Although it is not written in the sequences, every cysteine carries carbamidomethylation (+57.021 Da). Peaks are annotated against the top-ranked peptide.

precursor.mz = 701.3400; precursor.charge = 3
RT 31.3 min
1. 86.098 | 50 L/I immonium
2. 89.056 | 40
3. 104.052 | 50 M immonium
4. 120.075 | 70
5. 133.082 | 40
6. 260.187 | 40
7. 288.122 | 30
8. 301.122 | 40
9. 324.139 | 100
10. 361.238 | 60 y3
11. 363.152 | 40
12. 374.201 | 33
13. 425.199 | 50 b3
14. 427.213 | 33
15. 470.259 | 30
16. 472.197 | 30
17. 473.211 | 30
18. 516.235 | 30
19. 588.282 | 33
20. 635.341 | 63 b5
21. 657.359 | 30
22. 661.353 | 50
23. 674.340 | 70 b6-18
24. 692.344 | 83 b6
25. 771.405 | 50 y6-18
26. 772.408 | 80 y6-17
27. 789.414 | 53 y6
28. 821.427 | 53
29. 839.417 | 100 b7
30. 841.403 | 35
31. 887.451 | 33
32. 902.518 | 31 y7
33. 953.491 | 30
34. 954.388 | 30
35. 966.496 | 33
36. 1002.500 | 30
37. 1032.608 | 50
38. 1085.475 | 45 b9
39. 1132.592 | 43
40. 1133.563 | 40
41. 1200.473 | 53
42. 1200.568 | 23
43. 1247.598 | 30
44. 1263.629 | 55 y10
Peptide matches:
* HWTPIGFMDDIQNWTLK (confident, 99%)
Modified residues: none; Chemical formula: C98H140N24O26S; Monoisotopic mass: 2101.0091 Da; Explained intensity: 42%; Peptide ends: one end was not made by the enzyme; Residues the ladder does not order: H1-T3, P4-I5, M8-D9, Q12-W14, T15-K17

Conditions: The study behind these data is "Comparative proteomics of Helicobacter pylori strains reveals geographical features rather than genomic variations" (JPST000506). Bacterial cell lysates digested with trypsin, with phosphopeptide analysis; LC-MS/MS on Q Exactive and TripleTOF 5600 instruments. Digestion was done with trypsin.